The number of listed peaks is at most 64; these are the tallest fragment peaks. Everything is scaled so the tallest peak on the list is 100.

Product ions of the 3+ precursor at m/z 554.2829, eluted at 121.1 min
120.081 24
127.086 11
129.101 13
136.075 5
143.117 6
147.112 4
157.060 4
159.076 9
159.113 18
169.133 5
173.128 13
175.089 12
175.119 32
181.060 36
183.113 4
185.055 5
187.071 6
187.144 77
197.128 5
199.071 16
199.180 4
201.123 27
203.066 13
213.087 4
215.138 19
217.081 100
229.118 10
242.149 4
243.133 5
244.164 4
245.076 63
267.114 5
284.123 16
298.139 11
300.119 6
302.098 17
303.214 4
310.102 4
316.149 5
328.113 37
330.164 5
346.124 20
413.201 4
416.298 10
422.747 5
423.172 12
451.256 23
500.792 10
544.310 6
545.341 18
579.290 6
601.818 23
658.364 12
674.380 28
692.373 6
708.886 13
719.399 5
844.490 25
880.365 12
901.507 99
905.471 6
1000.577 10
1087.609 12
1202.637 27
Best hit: DETIDSVGGLEELKR
Confidence: very high, 99%
Calculated monoisotopic mass: 1659.8315 Da; Intensity explained: 72%; Bonds covered: 12 of 14; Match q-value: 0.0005; Neutral mass: 1659.827 Da; Residues the ladder does not order: D1-E2, G9-L10
Peaks accounted for:
- 175.119: y1
- 185.055: int(DS-H2O)
- 187.144: int(TI-CO)
- 197.128: int(TI-H2O)
- 201.123: int(ID-CO)
- 203.066: int(DS)
- 215.138: int(TI)
- 217.081: a2
- 229.118: int(ID)
- 243.133: int(LE)
- 245.076: b2
- 298.139: int(IDS-H2O)
- 303.214: y2
- 316.149: int(IDS)
- 328.113: b3-H2O
- 330.164: int(TID)
- 346.124: b3
- 416.298: y3
- 422.747: y7²⁺
- 451.256: y8²⁺
- 500.792: y9²⁺
- 544.310: y10²⁺
- 545.341: y4
- 601.818: y11²⁺
- 658.364: y12²⁺
- 674.380: y5
- 708.886: y13²⁺
- 844.490: y7
- 901.507: y8
- 1000.577: y9
- 1087.609: y10
- 1202.637: y11

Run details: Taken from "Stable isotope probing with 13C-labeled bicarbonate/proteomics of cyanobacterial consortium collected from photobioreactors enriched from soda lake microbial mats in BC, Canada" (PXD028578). The sample under study is from Phormidium sp. OSCR. Cleavage enzyme: trypsin. Precursors were fragmented using HCD; instrument: Q Exactive.